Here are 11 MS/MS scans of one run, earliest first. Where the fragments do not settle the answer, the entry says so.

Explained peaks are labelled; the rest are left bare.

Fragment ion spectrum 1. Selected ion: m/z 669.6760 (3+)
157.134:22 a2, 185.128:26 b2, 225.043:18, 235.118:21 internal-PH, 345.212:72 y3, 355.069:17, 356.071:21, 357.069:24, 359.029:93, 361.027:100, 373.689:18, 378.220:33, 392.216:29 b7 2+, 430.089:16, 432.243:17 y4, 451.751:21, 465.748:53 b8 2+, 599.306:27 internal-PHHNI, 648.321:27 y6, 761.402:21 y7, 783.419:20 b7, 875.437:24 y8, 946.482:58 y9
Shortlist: {"LAPHHNIFMANLESSPTK": "99%"}
Mass error: +0.9 ppm; Backbone bonds with an ion: 9 of 17; Observed mass: 2006.006 Da

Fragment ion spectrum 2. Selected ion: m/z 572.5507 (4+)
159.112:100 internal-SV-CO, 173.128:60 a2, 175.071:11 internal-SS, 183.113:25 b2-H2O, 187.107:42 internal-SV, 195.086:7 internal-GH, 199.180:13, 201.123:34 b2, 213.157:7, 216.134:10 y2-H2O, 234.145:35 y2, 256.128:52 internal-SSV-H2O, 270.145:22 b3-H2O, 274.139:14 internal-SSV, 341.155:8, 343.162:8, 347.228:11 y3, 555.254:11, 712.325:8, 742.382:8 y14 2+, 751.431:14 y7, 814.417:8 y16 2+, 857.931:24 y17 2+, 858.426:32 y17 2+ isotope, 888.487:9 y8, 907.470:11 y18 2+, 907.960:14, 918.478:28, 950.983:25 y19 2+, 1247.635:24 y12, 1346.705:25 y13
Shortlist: {"LSSVSVSSGHVSANSHGFSILSK": "90%"}
Mass error: +5.8 ppm; Backbone bonds with an ion: 12 of 22; Observed mass: 2286.174 Da

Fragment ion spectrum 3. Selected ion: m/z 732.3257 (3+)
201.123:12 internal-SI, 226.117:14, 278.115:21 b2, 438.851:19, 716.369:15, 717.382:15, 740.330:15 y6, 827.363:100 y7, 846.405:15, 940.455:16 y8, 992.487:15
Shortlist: {"YNPSTYVDNNSISNSSNYR": "60%"}
Observed mass: 2193.955 Da

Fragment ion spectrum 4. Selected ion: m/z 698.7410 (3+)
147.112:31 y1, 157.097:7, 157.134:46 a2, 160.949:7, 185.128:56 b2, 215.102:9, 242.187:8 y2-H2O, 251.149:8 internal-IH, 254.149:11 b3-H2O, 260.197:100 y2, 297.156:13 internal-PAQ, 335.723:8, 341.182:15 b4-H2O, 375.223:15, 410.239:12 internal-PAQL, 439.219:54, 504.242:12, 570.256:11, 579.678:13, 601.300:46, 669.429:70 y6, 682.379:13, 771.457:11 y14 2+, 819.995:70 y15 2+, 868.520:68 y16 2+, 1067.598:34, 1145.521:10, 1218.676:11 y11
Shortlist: {"IASSPPPLIHNQAVPAQLLK": "90%"}
Mass error: +0.7 ppm; Backbone bonds with an ion: 8 of 19; Observed mass: 2093.201 Da

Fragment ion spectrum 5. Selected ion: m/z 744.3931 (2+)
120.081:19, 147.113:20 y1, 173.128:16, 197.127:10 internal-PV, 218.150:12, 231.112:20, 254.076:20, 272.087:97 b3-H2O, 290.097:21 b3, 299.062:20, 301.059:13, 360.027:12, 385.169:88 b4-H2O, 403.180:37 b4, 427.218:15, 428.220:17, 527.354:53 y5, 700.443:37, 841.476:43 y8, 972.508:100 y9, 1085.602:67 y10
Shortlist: {"DSSIIMANEPVAIK": "90%"}
Mass error: +1.0 ppm; Backbone bonds with an ion: 6 of 13; Observed mass: 1486.772 Da

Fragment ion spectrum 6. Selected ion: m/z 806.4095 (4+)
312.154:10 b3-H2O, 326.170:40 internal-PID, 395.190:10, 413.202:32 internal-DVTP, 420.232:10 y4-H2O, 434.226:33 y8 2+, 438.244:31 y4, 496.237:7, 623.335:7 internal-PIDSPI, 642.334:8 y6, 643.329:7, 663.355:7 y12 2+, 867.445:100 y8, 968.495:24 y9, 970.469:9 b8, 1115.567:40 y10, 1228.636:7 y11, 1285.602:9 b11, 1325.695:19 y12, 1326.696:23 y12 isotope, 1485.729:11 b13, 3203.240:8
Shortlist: {"LSEFNEIHLSDVTPIDSPIFTPQGFPHGK": "90%"}
Mass error: +1.7 ppm; Backbone bonds with an ion: 10 of 28; Observed mass: 3221.609 Da

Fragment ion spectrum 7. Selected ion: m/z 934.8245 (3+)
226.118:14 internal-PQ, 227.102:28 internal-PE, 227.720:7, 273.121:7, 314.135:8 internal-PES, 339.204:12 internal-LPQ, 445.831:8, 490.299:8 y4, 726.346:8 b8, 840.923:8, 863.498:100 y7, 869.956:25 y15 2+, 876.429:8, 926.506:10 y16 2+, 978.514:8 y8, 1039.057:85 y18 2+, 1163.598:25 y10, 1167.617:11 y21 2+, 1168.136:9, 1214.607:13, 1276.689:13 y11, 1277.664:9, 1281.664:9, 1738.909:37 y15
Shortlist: {"NAGPESGLPQIPDHLLNADPYITITR": "90%"}
Mass error: +6.0 ppm; Backbone bonds with an ion: 9 of 25; Observed mass: 2801.452 Da

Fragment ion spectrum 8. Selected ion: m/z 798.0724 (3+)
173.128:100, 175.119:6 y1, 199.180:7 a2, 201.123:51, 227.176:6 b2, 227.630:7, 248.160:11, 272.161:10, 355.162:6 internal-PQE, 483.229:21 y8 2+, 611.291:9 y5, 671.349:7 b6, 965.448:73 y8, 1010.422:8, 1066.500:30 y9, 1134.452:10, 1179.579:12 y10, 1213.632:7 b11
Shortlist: {"ILNAQMIESNVLTPQEMSAFR": "90%"}
Mass error: +1.1 ppm; Backbone bonds with an ion: 7 of 20; Observed mass: 2391.195 Da

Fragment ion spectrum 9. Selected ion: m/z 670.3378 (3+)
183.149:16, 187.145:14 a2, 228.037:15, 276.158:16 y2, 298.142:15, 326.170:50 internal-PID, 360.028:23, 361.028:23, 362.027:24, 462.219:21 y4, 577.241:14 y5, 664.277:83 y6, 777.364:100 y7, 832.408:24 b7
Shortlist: {"LTYEPIDLSSILSDGEEK": "90%"}
Mass error: +1.4 ppm; Backbone bonds with an ion: 6 of 17; Observed mass: 2007.992 Da

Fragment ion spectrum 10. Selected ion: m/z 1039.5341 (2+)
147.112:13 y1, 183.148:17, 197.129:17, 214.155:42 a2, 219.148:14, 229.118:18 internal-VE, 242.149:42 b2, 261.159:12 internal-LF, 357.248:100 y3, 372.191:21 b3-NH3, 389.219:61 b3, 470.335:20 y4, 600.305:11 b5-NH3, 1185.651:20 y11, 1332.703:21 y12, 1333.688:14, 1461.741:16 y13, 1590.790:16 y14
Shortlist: {"QLFVEEFGDEVSVEIPIK": "99%"}
Mass error: -4.0 ppm; Backbone bonds with an ion: 9 of 17; Observed mass: 2077.054 Da

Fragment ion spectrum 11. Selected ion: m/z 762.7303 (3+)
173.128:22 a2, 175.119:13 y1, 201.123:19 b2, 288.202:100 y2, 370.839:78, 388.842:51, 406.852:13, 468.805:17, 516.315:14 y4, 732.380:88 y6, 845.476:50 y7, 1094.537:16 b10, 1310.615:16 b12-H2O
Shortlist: {"LSMESPHVNVFSILTDLDIR": "90%"}
Mass error: -1.5 ppm; Backbone bonds with an ion: 7 of 19; Observed mass: 2285.169 Da

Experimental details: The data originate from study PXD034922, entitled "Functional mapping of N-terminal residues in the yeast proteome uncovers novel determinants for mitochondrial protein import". The sample under study is from Saccharomyces cerevisiae. The study tests whether N-terminal acetyltransferases NatA, NatB and NatC bind translating ribosomes that make specific sets of proteins, especially mitochondrial precursors for NatC. Protein A-tagged catalytic subunits (Ard1p, Nat3p, Mak3p) were immunoprecipitated by selective translating ribosome affinity purification, with an untagged strain as control. Co-purified proteins were identified by label-free LC-MS/MS in two independent experiments. The sample: strain: BY4741; material: cells; genotype: ARD1-protein A tagged; treatment: bait Ard1p (NatA); extract: IgG affinity purification of translating ribosomes (sel-TRAP). Digestion protease: trypsin. Run on Q Exactive, fragmented with HCD.